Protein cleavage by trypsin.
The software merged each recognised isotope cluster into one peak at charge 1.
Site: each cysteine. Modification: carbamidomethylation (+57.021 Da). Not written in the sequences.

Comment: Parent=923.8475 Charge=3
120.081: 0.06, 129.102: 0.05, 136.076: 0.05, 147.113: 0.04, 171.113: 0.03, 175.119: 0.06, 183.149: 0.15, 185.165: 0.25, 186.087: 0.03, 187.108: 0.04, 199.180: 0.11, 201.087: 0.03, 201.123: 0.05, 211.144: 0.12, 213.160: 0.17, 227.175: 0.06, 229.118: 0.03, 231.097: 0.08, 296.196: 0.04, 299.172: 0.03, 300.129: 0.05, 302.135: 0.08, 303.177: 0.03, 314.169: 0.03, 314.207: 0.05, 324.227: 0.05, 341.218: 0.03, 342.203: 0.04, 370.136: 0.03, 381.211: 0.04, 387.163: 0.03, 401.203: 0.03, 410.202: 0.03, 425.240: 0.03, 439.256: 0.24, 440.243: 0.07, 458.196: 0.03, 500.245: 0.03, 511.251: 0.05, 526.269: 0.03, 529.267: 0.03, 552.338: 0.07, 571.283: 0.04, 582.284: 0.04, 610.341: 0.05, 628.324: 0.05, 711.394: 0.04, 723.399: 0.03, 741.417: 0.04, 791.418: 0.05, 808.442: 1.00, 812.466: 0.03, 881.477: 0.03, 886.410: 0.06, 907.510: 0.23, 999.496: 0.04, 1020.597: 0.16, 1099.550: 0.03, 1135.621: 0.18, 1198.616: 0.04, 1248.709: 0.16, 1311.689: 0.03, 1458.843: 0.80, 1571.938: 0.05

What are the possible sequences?
IVTEAGGLASNGQIPILDIVPTGIHQR (0.99)

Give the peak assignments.
808.44 [y7]; 1458.84 [y13]; 185.17 [a2]; 439.26 [internal PILD]; 907.51 [y8]; 1135.62 [y10]; 213.16 [b2]; 1248.71 [y11]; 1020.60 [y9]; 183.15 [internal IP-28]; 211.14 [internal IP]; 199.18 [internal IL-28]; 302.14 [internal TEA]; 231.10 [internal TE]; 552.34 [internal PILDI]; 227.18 [internal IL]; 175.12 [y1]; 610.34 [y5]; 628.32 [b7]; 314.21 [b3]; 324.23 [internal IPI]; 201.12 [internal VT]; 791.42 [y7-17]; 1571.94 [y14]; 300.13 [internal NGQ]; 1198.62 [b13]; 296.20 [b3-18]; 342.20 [internal ILD]; 711.39 [y6]; 741.42 [b8]; 723.40 [b8-18]; 299.17 [internal GQI]; 201.09 [internal EA]; 401.20 [internal VTEA]; 229.12 [internal LD]; 303.18 [y2]; 186.09 [internal GQ]; 1311.69 [b14]; 425.24 [b4-18]; 387.16 [internal SNGQ]; 881.48 [b10-18]; 171.11 [internal GL]

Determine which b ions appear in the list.
b2, b3, b7, b8, b13 and b14.

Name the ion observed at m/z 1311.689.
For m/z 1311.689, the assignment is b14: the first 14 residues (IVTEAGGLASNGQI), charge 1+.

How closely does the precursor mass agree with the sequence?
Calc. m/z 923.8468, error +0.8 ppm.

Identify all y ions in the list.
y1, y2, y5, y6, y7, y8, y9, y10, y11, y13 and y14.